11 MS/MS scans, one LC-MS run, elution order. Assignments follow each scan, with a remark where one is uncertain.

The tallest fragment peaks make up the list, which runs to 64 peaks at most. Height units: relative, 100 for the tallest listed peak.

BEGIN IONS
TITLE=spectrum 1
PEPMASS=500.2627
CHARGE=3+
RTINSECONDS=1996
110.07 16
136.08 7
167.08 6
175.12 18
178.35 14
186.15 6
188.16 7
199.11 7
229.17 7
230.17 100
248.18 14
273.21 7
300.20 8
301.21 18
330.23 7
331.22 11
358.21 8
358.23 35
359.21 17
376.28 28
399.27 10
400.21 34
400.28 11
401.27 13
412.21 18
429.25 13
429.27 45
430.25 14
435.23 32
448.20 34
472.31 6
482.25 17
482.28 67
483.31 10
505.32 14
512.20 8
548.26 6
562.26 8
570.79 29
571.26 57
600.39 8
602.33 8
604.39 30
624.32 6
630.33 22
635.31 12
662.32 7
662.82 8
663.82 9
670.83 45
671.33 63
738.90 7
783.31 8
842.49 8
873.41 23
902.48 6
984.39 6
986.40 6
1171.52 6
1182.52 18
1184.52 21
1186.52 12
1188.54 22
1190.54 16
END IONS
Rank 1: (tmt)-EAAEQDVEK(tmt), carrying a sodium ion in place of a proton (+21.982 Da) at an undetermined site
Probability: 90%
Precursor neutral mass: 1497.766 Da
Identified fragments: cleaved tag (230.17); y5^2+ (435.23); y3 (604.39); y8^2+ (570.79); y1 (376.28); b4 (630.33); b1 (359.21); y2 (505.32); b2 (430.25); a1 (331.22); a4 (602.33)

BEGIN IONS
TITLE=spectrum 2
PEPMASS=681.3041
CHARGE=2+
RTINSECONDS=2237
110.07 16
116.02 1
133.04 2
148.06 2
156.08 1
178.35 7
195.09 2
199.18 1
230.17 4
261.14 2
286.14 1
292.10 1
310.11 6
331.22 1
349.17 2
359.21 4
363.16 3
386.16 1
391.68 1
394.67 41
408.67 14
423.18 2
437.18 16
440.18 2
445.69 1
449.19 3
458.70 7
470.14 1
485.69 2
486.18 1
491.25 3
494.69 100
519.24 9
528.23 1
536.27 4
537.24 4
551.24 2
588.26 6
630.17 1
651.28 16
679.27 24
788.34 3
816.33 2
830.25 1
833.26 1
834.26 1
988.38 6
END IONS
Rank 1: (tmt)-EC(cam)C(cam)HGDLLE
Probability: 99%
Backbone bonds with an ion: 8 of 8
Precursor neutral mass: 1360.594 Da
Identified fragments: b6^2+ (494.69); b3 (679.27); H immonium (110.07); b5^2+ (437.18); a3 (651.28); b4^2+ (408.67); b2 (519.24); internal-HGD (310.11); b6 (988.38); b1 (359.21); cleaved tag (230.17); a4 (788.34); a2 (491.25); b7^2+ (551.24); b4 (816.33); b6-H2O^2+ (485.69); y2 (261.14); y1 (148.06); C(cam) immonium (133.04); internal-HG (195.09); internal-GDL (286.14); a1 (331.22); internal-C(cam)HGD (470.14)

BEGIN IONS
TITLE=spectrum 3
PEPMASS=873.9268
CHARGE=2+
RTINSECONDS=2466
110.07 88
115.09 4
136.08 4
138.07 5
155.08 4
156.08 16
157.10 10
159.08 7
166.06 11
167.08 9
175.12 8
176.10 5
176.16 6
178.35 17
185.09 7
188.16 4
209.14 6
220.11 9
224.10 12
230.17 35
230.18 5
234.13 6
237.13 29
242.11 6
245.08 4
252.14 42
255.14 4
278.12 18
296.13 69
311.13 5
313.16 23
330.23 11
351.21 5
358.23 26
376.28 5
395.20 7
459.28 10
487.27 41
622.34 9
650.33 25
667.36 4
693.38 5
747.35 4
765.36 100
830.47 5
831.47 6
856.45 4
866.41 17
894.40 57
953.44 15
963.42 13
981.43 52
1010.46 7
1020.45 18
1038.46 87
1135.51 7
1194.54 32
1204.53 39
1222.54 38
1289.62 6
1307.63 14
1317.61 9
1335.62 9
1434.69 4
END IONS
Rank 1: (tmt)-QEYDESGPSIVHR(cit)
Probability: 90%
Backbone bonds with an ion: 12 of 12
Precursor neutral mass: 1745.839 Da
Identified fragments: b4 (765.36); H immonium (110.07); b7 (1038.46); y2-NH3 (296.13); b5 (894.40); b6 (981.43); b2 (487.27); b9-H2O (1204.53); b9 (1222.54); cleaved tag (230.17); a9 (1194.54); internal-VH (237.13); b1 (358.23); b3 (650.33); y2 (313.16); b7-H2O (1020.45); a5 (866.41); a6 (953.44); a10 (1307.63); b6-H2O (963.42); internal-SGP-H2O (224.10); a1 (330.23); a2 (459.28); internal-PS-CO (157.10); b10 (1335.62); internal-PS-H2O (167.08); b10-H2O (1317.61); a3 (622.34); a7 (1010.46); internal-PS (185.09); y3-NH3 (395.20); y1-NH3 (159.08); b8 (1135.51); internal-VH-CO (209.14); internal-SGP (242.11); y1 (176.10); b4-H2O (747.35); b11 (1434.69); internal-DE (245.08); Y immonium (136.08); internal-GP (155.08)

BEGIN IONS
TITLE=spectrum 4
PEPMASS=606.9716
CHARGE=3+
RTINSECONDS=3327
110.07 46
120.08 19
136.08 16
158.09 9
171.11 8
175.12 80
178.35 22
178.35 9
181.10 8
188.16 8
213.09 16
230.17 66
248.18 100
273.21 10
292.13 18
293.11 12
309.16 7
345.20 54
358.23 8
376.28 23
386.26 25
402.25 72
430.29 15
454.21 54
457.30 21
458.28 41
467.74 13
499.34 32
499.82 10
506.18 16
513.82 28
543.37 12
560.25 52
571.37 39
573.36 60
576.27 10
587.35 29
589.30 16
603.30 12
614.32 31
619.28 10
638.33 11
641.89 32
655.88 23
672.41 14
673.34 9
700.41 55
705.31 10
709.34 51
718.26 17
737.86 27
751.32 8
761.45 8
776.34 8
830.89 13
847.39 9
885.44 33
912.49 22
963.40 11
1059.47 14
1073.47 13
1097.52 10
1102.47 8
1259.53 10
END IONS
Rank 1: (tmt)-DILEPDAAEPDVQR and a sodium ion in place of a proton (+21.982 Da), position not fixed by the fragments
Probability: 90%
Source protein: Gasdermin-D (GSDMD, P57764)
Position in protein: 63-76
Precursor neutral mass: 1817.893 Da
Identified fragments: y1 (175.12); y3 (402.25); cleaved tag (230.17); b4 (700.41); b1 (345.20); y10^2+ (560.25); b2 (458.28); b3 (571.37); y8 (885.44); y5 (614.32); y13^2+ (737.86); internal-PD(na)AAE (506.18); a2 (430.29); a4 (672.41); a3 (543.37); y1-NH3 (158.09); y10-NH3 (1102.47)

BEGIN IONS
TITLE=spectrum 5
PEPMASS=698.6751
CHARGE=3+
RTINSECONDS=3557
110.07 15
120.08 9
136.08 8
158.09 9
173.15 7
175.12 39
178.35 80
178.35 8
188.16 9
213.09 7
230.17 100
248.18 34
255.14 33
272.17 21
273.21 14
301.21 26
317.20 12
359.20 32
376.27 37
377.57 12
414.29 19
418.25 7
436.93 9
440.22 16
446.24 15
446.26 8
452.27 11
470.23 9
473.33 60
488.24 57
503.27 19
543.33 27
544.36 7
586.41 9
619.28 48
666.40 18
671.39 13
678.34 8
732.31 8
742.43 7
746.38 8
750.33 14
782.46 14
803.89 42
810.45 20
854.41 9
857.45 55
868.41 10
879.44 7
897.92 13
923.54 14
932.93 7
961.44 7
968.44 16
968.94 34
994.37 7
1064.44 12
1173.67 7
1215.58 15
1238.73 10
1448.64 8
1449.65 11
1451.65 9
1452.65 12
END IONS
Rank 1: (tmt)-AIEQADLLQEEDESPR + a sodium ion in place of a proton (+21.982 Da) (site open)
Probability: 90%
Source protein: AP-1 complex subunit sigma-1A (AP1S1, P61966)
Position in protein: 134-149
Precursor neutral mass: 2093.003 Da
Identified fragments: cleaved tag (230.17); y4 (488.24); y1 (175.12); y2-NH3 (255.14); y3 (359.20); b3 (543.33); b1 (301.21); y2 (272.17); b2 (414.29); y10 (1215.58); a1 (273.21); b4 (671.39); y4-H2O (470.23); y1-NH3 (158.09); y6 (732.31); b5 (742.43); b6 (879.44)

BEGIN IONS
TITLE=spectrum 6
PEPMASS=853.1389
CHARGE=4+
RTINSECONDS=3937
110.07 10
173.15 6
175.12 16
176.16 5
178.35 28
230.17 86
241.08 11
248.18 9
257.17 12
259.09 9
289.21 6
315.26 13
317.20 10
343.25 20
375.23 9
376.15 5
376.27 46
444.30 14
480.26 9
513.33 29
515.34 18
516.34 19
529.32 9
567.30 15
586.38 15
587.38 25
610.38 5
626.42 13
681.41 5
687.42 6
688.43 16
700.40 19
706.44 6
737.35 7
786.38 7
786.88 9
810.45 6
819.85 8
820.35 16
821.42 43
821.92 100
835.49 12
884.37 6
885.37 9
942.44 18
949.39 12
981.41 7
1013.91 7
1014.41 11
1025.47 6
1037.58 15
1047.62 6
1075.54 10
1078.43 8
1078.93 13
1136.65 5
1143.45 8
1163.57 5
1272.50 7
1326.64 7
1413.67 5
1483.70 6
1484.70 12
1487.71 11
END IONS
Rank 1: (tmt)-MNFDEDDREAADEEEEEEEAAVLHK(tmt) with an M+1 precursor
Probability: 40%
Precursor neutral mass: 3408.526 Da (M+1 peak)
Identified fragments: y12^2+ isotope (821.92); cleaved tag (230.17); y1 (376.27); y12^2+ (821.42); y2 (513.33); b12^2+ isotope (820.35); y3 (626.42); y2^2+ (257.17); H immonium (110.07); b7-H2O (1078.43); b12^2+ (819.85); b6 (981.41); b4 (737.35); b13^2+ (884.37)

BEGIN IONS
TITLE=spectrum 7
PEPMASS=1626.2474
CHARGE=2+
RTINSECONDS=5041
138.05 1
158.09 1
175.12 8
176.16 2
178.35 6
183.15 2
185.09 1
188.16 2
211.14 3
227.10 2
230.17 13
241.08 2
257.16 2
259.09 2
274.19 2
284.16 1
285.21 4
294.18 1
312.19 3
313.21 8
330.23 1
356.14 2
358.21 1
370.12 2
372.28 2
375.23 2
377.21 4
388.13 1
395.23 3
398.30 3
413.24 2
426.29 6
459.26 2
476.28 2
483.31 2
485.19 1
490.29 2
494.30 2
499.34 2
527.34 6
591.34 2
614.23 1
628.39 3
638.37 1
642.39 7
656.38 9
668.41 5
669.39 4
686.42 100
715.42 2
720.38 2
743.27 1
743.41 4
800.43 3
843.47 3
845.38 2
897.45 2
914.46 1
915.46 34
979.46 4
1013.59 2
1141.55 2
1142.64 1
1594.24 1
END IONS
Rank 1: (tmt)-M(ox)LTESGDPEEEEEEEEELVDPLTTVR with an M+1 precursor
Probability: 90%
Backbone bonds with an ion: 12 of 25
Precursor neutral mass: 3250.480 Da (M+1 peak)
Identified fragments: y6 (686.42); b7-CH4SO (915.46); cleaved tag (230.17); b4-CH4SO (656.38); y1 (175.12); b3-CH4SO (527.34); b2-CH4SO (426.29); y6-H2O (668.41); y6-NH3 (669.39); b5-CH4SO (743.41); b7 (979.46); b1 (377.21); internal-PLT (312.19); b6-CH4SO (800.43); internal-PL (211.14); y4 (476.28); internal-EE (259.09); internal-PL-CO (183.15); internal-PEE (356.14); internal-EE-H2O (241.08); internal-PLTT (413.24); y2 (274.19); b2 (490.29); b9-CH4SO (1141.55); b4 (720.38); y3 (375.23); y2-NH3 (257.16); y9 (1013.59); y4-NH3 (459.26); internal-PE (227.10); internal-EEE-H2O (370.12); b3 (591.34); y3-NH3 (358.21); internal-PLT-H2O (294.18); internal-EEE (388.13); internal-PEEE (485.19); y1-NH3 (158.09); internal-PEEEEE (743.27); y10 (1142.64); internal-PEEEE (614.23)

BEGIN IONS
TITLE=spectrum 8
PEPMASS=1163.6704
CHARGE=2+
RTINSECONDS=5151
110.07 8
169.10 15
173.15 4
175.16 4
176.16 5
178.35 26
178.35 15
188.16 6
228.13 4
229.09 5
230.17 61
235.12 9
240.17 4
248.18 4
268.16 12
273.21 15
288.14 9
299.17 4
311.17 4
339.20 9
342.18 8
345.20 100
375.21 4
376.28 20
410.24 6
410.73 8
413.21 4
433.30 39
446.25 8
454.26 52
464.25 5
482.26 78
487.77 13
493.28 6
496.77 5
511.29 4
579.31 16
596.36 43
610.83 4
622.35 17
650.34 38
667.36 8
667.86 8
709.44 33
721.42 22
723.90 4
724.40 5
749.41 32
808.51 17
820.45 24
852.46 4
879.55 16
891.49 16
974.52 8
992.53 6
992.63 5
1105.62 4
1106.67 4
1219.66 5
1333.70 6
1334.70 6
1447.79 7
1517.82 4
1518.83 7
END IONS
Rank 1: (tmt)-DHPAVAATLNNLAVLYGK(tmt) with an M+1 precursor
Probability: 99%
Backbone bonds with an ion: 17 of 17
Precursor neutral mass: 2325.326 Da (M+1 peak)
Identified fragments: b1 (345.20); b2 (482.26); cleaved tag (230.17); a2 (454.26); y3 (596.36); y2 (433.30); b4 (650.34); y4 (709.44); b5 (749.41); b6 (820.45); a5 (721.42); y1 (376.28); y5 (808.51); a4 (622.35); b3 (579.31); b7 (891.49); y6 (879.55); internal-PA (169.10); internal-PAV (268.16); internal-PAVA (339.20); internal-HP (235.12); b8-H2O (974.52); b11^2+ isotope (667.86); H immonium (110.07); b11^2+ (667.36); internal-LNN (342.18); b13 isotope (1518.83); b11 isotope (1334.70); b11 (1333.70); b8 (992.53); internal-PAVAA (410.24); b12^2+ isotope (724.40); y7 (992.63); internal-NN (229.09); b10 (1219.66); b2-H2O (464.25); internal-PAVAAT (511.29); internal-NNLA (413.21); internal-NLA (299.17); internal-LN (228.13); y8 (1106.67); b9 (1105.62); b12^2+ (723.90); b13 (1517.82)

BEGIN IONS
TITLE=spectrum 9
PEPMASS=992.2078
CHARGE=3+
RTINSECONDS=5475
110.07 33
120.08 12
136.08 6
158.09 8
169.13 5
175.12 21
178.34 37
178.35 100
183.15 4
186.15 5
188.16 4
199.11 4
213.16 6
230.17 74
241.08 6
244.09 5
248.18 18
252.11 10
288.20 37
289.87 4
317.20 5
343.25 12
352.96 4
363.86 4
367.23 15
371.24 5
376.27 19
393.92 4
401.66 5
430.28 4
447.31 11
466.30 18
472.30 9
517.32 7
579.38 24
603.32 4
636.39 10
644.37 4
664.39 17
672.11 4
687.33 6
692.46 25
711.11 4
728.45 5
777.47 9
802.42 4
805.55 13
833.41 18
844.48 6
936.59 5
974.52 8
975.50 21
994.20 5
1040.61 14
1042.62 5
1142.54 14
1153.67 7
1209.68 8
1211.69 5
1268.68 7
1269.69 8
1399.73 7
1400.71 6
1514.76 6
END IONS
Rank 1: (tmt)-HVIIIMTDGLHNMGGNPVTVIQDIR with an M+2 precursor
Probability: 75%
Alternative assignments: (tmt)-HVIIIMTDGLHN(deam)MGGNPVTVIQDIR with an M+1 precursor (15%)
Precursor neutral mass: 2973.602 Da (M+2 peak)
Identified fragments, assuming the first: cleaved tag (230.17); y2 (288.20); H immonium (110.07); b4 (692.46); b3 (579.38); y1 (175.12); b2 (466.30); b1 (367.23); y9 (1040.61); b5 (805.55); y1-NH3 (158.09); b9 (1209.68); y12 isotope (1269.69); y12 (1268.68); y13 (1399.73); y7 (844.48); b6 (936.59); y5 (644.37)

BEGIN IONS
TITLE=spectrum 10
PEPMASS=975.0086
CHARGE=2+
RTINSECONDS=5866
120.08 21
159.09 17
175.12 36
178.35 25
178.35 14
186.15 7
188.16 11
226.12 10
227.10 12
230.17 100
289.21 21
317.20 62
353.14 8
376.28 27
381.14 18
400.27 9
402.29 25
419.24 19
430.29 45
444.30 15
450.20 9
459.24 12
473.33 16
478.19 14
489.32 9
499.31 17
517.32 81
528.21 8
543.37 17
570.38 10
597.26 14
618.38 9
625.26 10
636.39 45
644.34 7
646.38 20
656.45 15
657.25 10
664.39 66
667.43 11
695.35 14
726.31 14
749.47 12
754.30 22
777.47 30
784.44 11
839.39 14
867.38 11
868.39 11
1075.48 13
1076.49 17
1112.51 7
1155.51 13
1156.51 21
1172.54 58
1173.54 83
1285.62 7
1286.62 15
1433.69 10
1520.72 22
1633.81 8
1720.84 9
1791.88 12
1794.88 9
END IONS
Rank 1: (tmt)-SISFIPPD(-h2o)GEFELMR
Probability: 80%
Alternative assignments: (tmt)-SISFIPPDGE(-h2o)FELMR (5%)
Source protein: AP-2 complex subunit mu (AP2M1, Q96CW1)
Position in protein: 262-276
Precursor neutral mass: 1948.003 Da
Identified fragments, assuming the first: cleaved tag (230.17); y10 isotope (1173.54); b3 (517.32); b4 (664.39); b1 (317.20); y10 (1172.54); b2 (430.29); a4 (636.39); y1 (175.12); b5 (777.47); a2 (402.29); a1 (289.21); F immonium (120.08); b4-H2O (646.38); y3 (419.24); internal-PD(-h2o)GE (381.14); b3-H2O (499.31); internal-PPD(-h2o)GE (478.19); y5 (695.35); y10-NH3 (1155.51); y9 (1075.48); a5 (749.47); internal-PPD(-h2o)GEF (625.26); internal-PD(-h2o)GEFE (657.25); a3 (489.32); internal-PD(-h2o)GEF (528.21); y11 (1285.62)

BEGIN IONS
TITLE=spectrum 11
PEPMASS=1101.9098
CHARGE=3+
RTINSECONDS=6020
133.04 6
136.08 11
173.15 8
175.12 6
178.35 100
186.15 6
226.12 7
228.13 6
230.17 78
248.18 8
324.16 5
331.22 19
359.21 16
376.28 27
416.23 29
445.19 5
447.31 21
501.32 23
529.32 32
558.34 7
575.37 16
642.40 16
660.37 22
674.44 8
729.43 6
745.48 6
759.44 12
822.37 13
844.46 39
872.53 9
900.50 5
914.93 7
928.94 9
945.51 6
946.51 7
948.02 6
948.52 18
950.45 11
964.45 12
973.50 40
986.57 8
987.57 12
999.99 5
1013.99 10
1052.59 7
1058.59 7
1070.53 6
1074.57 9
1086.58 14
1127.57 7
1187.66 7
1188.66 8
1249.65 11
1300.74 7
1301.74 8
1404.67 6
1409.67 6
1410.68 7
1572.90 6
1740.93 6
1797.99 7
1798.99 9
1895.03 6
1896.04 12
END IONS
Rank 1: none found
Precursor neutral mass: 3302.708 Da

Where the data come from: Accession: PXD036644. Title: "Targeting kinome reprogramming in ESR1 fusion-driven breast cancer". Organisms in this study: Homo sapiens and Mus musculus. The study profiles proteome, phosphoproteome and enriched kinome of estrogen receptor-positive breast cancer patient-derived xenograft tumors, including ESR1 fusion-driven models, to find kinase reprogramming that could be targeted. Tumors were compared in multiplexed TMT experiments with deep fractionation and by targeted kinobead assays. The protease here was trypsin. Fragment spectra were generated by HCD and measured on LTQ Orbitrap.